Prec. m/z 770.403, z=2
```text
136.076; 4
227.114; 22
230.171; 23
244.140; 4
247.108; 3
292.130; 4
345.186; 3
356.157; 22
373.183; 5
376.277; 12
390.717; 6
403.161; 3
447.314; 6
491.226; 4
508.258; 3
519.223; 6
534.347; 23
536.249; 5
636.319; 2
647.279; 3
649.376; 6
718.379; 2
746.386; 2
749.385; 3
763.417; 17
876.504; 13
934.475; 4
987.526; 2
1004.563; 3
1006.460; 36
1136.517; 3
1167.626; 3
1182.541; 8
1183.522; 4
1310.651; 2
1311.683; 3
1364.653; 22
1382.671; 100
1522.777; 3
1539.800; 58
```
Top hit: SREYQLNDSAK[+229.1629]
Est. probability: 99%
Other possibilities: -
Modified residues: a TMT 6/10/11-plex tag on K11
Intensity explained: 63%
Backbone bonds with an ion: 9 of 10
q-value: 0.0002
From protein: Guanine nucleotide-binding protein G(o) subunit alpha (Gnao1, P18872)
Residues: 144-154
Organism: Mus musculus
Precursor neutral mass: 1538.791 Da
Stretches of unproven order: S1-R2
Ion assignments:
| m/z | ion |
|---|---|
| 136.076 | Imm-Y |
| 227.114 | b2-NH3 |
| 230.171 | intact tag |
| 244.140 | b2 |
| 292.130 | internal-YQ |
| 345.186 | a3 |
| 356.157 | b3-NH3 |
| 373.183 | b3 |
| 376.277 | y1 |
| 447.314 | y2 |
| 519.223 | b4-NH3 |
| 534.347 | y3 |
| 536.249 | b4 |
| 647.279 | b5-NH3 |
| 649.376 | y4 |
| 718.379 | y10-NH3^2 |
| 746.386 | y5-NH3 |
| 763.417 | y5 |
| 876.504 | y6 |
| 987.526 | y7-NH3 |
| 1004.563 | y7 |
| 1006.460 | b8 |
| 1167.626 | y8 |
| 1539.800 | prec |

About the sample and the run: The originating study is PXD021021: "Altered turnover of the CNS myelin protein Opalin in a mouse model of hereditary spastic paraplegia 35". Organism of origin: Mus musculus. Sample conditions: material: brain myelin; mixed conditions: wild type and FA2H knockout at 6, 13 and 17 months. The digest was prepared with trypsin. Acquisition was done on LTQ Orbitrap Velos. These are deconvoluted peaks, so an ion of higher charge, the precursor included, can appear at its 1+ m/z.